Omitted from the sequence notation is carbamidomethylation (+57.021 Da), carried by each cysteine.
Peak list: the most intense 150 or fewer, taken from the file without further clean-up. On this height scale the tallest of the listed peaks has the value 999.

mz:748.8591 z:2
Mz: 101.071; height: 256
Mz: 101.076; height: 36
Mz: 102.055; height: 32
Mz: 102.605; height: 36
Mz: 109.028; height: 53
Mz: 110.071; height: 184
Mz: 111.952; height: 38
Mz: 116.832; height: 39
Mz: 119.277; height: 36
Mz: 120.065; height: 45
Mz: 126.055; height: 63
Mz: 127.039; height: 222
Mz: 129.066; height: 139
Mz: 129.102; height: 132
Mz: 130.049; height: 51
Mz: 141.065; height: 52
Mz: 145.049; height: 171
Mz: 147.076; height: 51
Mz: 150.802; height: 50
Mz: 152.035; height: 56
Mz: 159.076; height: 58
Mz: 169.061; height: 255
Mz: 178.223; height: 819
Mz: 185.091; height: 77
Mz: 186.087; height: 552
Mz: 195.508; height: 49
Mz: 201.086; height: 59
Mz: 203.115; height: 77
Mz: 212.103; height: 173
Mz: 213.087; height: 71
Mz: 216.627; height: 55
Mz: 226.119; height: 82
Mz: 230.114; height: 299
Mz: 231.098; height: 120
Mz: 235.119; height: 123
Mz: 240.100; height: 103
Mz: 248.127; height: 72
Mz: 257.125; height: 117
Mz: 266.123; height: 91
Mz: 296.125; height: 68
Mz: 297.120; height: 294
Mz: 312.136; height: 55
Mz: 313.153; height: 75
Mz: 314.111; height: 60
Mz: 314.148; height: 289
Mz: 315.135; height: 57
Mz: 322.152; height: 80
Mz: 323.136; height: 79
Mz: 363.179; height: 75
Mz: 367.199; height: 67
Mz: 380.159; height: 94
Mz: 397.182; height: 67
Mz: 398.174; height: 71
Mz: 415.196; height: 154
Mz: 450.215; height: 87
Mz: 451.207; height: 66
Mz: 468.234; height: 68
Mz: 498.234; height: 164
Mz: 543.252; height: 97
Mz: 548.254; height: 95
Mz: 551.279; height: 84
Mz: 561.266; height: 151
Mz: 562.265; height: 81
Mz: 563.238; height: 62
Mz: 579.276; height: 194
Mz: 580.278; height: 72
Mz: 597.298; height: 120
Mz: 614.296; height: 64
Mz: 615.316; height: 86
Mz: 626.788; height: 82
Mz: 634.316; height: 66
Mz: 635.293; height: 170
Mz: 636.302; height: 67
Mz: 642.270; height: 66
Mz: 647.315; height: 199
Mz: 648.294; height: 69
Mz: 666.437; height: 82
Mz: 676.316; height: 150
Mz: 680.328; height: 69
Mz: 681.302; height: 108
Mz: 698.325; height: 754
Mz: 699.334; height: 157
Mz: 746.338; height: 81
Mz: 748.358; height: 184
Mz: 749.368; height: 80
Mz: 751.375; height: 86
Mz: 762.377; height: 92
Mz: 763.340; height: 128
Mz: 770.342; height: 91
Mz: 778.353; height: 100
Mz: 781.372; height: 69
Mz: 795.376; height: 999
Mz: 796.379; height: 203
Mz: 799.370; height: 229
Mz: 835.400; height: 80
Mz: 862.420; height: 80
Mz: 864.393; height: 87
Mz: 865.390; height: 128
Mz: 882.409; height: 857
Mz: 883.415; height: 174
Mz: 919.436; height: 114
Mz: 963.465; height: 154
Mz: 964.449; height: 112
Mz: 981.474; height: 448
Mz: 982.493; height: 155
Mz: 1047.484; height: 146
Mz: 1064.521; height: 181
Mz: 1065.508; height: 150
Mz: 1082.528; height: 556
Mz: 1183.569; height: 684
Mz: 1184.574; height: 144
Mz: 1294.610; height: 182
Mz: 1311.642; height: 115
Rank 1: GQQTTVSPHQGQQT
P(correct): 99%
Alternative assignments: none
Mods: none; Mass error: +1.4 ppm
Identified fragments:
ion	m/z
y7	795.376
y8	882.409
y6	698.325
y11	1183.569
y10	1082.528
b2	186.087
y9	981.474
y2-H2O	230.114
b3-NH3	297.120
b3	314.148
imm. Q	101.071
b2-NH3	169.061
y7 isotope	796.379
y12-H2O++	647.315
imm. H	110.071
y12-NH3	1294.610
b10	1064.521
y8 isotope	883.415
b5-H2O	498.234
y6 isotope	699.334
b4	415.196
y9-H2O	963.465
y5	561.266
y10-NH3	1065.508
int(PHQGQQ)	676.316
b10-NH3	1047.484
y11 isotope	1184.574
y8-NH3	865.390
int(PH)	235.119
b6-H2O	597.298
y2-NH3	231.098
int(QQ)	257.125
y12	1311.642
b9-NH3	919.436
y9-NH3	964.449
y6-NH3	681.302
y7-NH3	778.353
y5-H2O	543.252
int(SPHQ)	450.215
y8-H2O	864.393
b6	615.316
y5 isotope	562.265
int(SPH)	322.152
int(SP)	185.091
int(PHQ)	363.179
y2	248.127
b4-NH3	398.174
b8-H2O	781.372
b13-H2O++	680.328
b4-H2O	397.182
int(HQGQ)	451.207
y1	120.065
y1-H2O	102.055

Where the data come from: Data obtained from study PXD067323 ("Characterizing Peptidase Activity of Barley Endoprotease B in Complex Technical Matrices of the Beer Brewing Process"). Species in the dataset: Hordeum vulgare subsp. vulgare and Komagataella phaffii. Protease: none. Fragmentation was carried out by HCD, with Orbitrap Fusion Lumos as the instrument.